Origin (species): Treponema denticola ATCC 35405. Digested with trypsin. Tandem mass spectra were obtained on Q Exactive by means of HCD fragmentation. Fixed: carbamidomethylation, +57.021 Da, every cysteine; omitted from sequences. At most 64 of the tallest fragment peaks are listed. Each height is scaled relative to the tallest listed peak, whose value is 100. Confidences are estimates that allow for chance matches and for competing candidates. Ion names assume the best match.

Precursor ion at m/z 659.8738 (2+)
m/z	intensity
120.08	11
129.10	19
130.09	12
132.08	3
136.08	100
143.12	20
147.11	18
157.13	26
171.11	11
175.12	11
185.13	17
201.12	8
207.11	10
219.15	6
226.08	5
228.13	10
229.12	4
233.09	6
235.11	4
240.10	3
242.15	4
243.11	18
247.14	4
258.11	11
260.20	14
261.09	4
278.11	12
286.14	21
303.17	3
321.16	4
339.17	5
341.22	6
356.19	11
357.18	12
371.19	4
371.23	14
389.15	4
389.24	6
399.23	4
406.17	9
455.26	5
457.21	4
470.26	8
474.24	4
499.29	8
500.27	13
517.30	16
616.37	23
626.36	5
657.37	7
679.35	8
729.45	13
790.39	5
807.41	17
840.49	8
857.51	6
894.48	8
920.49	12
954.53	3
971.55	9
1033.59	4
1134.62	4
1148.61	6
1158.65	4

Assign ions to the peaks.
ion	m/z
y1 +K	147.11
y2 +I	260.20
y3 +E	389.24
y4 +Q	517.30
y5 +V	616.37
y6 +L	729.45
y7 +Q	857.51
y8 +N	971.55
y9 +Y	1134.62
b2 +LA	185.13
y1-H2O	129.10
y1-NH3	130.09
y3-H2O	371.23
y4-H2O	499.29
y4-NH3	500.27
y7-NH3	840.49
y8-NH3	954.53
a2	157.13
internal-AY-CO	207.11
internal-VQ	228.13
internal-AY	235.11
internal-QE-H2O	240.10
internal-QL	242.15
internal-NQ	243.11
internal-QE	258.11
internal-YN	278.11
internal-VQE-H2O	339.17
internal-QLV	341.22
internal-NQL	356.19
internal-VQE	357.18
internal-QEI	371.19
internal-YNQ	406.17
internal-NQLV	455.26
internal-LVQE	470.26
immonium Y	136.08

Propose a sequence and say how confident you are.
LAYNQLVQEIK, high, 99%
Probable co-eluting peptide: GIDLIQNNLYR (2+, m/z 659.86): b2 171.11, y1 175.12, b3 286.14, b4 399.23, y5 679.35, y6 807.41, y7 920.49, y9 1148.61